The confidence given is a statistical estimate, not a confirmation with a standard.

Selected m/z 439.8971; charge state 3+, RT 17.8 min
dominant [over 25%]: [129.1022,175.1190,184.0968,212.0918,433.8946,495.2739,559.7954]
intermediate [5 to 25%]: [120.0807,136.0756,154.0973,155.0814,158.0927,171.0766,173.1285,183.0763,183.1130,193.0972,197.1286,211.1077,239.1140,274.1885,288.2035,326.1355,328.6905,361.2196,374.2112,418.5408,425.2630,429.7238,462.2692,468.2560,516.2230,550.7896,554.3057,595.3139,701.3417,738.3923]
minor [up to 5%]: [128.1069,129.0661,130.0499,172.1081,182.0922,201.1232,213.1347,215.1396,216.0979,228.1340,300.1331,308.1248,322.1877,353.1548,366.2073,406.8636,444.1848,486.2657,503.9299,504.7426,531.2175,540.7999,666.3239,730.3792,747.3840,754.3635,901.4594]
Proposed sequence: QAEIERETSVR
How sure: 0.99
Modified residues: none | Monoisotopic mass: 1316.6684 Da | Precursor error: +0.8 ppm | Matched intensity: 39% | Cleavages seen: 8 of 10 | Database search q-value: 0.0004 | From protein: LIM domain only protein 7 (LMO7, Q8WWI1) | Taxon: Homo sapiens | Precursor neutral mass: 1316.669 Da | Residues whose order the peaks leave open: I4-E5, R6-E7
Peaks accounted for: 158.09 y1-NH3; 172.11 a2; 175.12 y1; 182.09 b2-H2O; 183.08 b2-NH3; 274.19 y2; 361.22 y3; 374.21 y6^2; 429.72 y7-H2O^2; 433.89 parent-H2O^3; 462.27 y4; 486.27 y8-H2O^2; 495.27 y8^2; 550.79 y9-H2O^2; 559.80 y9^2; 595.31 y10^2; 730.38 y6-NH3
Probable co-eluting peptide: HTNYTM[Oxidation]EHIR (3+), giving 239.11 b2; 288.20 y2; 425.26 y3; 516.22 b4; 554.31 y4; 701.34 y5

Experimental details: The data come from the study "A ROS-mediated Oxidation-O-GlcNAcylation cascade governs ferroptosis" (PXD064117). Organism of origin: Homo sapiens. Experimental condition: material: gel band of OGT protein; extract: SDS-PAGE in-gel trypsin digest. The peptides come from proteins digested with trypsin. Data were collected with HCD fragmentation on Orbitrap Fusion Lumos.